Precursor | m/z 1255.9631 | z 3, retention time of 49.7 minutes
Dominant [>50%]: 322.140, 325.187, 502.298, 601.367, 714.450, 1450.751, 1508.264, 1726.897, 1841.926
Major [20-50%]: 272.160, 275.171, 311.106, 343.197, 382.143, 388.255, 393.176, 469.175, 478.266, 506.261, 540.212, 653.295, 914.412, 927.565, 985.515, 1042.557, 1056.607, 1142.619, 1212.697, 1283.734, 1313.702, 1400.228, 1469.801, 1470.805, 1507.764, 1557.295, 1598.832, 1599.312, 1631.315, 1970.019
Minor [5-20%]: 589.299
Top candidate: AISAYM[Oxidation]VDTGDTELTVLKS[Dehydrated]GAEGSSEVENVIVNLQK - 10%; or AISAYM[Oxidation]VDTGDTELTVLKSGAEGS[Dehydrated]SEVENVIVNLQK - 10%; or AISAYM[Oxidation]VDTGDTELTVLKSGAEGSS[Dehydrated]EVENVIVNLQK - 10%; or AISAYM[Oxidation]VDTGDTELTVLKSGAE[Dehydrated]GSSEVENVIVNLQK - 5%
The peaks do not settle the modification site.
Observed mass: 3764.867 Da
Fragment annotation for the leading candidate: 275.17 is y2 | 388.26 is y3 | 502.30 is y4 | 601.37 is y5 | 714.45 is y6 | 927.57 is y8 | 1056.61 is y9 | 1841.93 is y18 | 1970.02 is y19 | 985.52 is y19^2 | 1313.70 is y25^2 | 1507.76 is y29^2 | 1557.30 is y30^2 | 272.16 is b3 | 343.20 is b4 | 506.26 is b5 | 653.30 is b6 | 325.19 is b4-H2O | 589.30 is b6-CH4SO | 478.27 is a5 | 311.11 is int YM[Oxidation] | 322.14 is int SAY | 382.14 is int AYM[Oxidation] | 469.18 is int SAYM[Oxidation] | 1508.26 is y29^2 isotope

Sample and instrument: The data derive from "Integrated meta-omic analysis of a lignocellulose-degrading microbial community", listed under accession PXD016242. Sample conditions: organism: SEM1b microbial consortium (Ruminiclostridium thermocellum, Coprothermobacter proteolyticus, Methanothermobacter thermautotrophicus and others); material: cells from culture; medium: spruce cellulose medium; time: 13 h. Proteolysis: trypsin. The mass spectrometer used was Q Exactive, with HCD as the fragmentation method.